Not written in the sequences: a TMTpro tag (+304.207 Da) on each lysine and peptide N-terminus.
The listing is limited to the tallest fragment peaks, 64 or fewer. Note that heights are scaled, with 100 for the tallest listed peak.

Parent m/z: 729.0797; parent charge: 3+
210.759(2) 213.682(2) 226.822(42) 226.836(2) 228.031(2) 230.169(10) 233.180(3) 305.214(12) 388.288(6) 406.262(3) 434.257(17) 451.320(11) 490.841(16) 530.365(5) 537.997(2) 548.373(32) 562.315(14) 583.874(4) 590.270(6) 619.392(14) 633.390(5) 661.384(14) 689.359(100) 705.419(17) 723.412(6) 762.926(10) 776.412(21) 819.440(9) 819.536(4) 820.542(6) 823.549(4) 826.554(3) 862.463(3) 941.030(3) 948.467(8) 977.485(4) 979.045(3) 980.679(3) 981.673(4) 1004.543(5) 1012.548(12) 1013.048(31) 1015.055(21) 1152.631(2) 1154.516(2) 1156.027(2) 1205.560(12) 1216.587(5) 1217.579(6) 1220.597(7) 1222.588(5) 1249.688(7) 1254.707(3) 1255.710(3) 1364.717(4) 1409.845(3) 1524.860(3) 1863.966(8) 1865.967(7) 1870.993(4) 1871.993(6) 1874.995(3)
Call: EQVN[+0.9840]GDAADKPK
Certainty: high, 99%
Modified residues: deamidation on N4
Calculated mass: 2184.2208 Da
Intensity explained: 40%
From protein: Ribonuclease R (vacB, Q6MQN7)
Position in protein: 782-793
Organism: Bdellovibrio bacteriovorus
Order not shown by the fragments: G5-D6, A8-D9
Peak annotations:
whole tag	305.21
a1	406.26
b1	434.26
y1	451.32
y3++	490.84
y2-H2O	530.37
y2	548.37
b2	562.32
y5++	583.87
y6++	619.39
a3	633.39
b3	661.38
y8++	705.42
precursor-NH3+++	723.41
y9++	762.93
b4	776.41
b10++	819.44
b6	948.47
y3	980.68
b9	1205.56
y9	1524.86

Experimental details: The sample was digested using trypsin. Instrument | Orbitrap Fusion Lumos.